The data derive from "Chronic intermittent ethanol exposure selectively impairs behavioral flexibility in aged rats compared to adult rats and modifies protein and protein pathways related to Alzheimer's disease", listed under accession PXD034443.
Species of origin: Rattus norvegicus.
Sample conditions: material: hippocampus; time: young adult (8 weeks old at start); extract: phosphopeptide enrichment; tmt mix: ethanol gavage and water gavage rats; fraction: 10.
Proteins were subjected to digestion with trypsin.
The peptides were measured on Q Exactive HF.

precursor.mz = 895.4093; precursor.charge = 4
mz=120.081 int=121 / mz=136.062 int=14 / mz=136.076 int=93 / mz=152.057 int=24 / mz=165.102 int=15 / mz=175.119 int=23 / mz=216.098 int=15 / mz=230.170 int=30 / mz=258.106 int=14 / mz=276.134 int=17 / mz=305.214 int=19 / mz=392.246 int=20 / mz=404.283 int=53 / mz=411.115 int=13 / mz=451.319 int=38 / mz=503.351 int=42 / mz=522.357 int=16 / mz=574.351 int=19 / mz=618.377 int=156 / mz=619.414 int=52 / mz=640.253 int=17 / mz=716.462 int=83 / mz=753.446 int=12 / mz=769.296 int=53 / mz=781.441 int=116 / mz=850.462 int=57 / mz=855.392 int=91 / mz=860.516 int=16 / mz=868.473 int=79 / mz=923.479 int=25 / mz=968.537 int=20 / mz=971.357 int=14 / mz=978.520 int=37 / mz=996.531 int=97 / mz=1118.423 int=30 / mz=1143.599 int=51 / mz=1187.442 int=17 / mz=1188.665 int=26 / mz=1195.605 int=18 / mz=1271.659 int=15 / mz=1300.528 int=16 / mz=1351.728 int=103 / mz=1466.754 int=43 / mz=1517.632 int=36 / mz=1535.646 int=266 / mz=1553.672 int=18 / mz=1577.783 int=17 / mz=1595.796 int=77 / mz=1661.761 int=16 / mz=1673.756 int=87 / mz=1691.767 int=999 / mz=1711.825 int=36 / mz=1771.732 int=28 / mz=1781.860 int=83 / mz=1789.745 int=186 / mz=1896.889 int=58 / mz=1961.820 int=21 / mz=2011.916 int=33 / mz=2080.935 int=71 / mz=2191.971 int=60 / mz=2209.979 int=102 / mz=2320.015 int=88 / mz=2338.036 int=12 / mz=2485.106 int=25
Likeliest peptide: (tmtpro)-VVDYSQFQES(ph)DDADEDYGRDSGPPAK(tmtpro) [0.99]
Mods: a TMTpro tag on the N-terminus, phosphorylation on S10 and a TMTpro tag on K26 | Elemental formula: C138[13C]14H227N34[15N]4O59P | Monoisotopic mass: 3577.6019 Da | Precursor error: +1.7 ppm | Explained intensity: 45% | Bond coverage: 20 of 25 | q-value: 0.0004 | Measured neutral mass: 3577.608 Da
Ion assignments: y1 +K(tmtpro) at 451.319 | y2 +A at 522.357 | y3 +P at 619.414 | y4 +P at 716.462 | y6 +SG at 860.516 | y9 +GRD at 1188.665 | y10 +Y at 1351.728 | y11 +D at 1466.754 | y12 +E at 1595.796 | y14 +AD at 1781.860 | y15 +D at 1896.889 | y16 +D at 2011.916 | b1 +(tmtpro)-V at 404.283 | b2 +V at 503.351 | b3 +D at 618.377 | b4 +Y at 781.441 | b5 +S at 868.473 | b6 +Q at 996.531 | b7 +F at 1143.599 | b8 +Q at 1271.659 | y12-H2O at 1577.783 | y17-H3PO4 at 2080.935 | y18-H3PO4 at 2209.979 | y19-H3PO4 at 2338.036 | y20-H3PO4 at 2485.106 | b5-H2O at 850.462 | b6-H2O at 978.520 | a4 at 753.446 | a6 at 968.537 | SQ internal at 216.098 | QE internal at 258.106 | QF internal at 276.134 | imm F at 120.081 | imm Y at 136.076 | tag ion at 305.214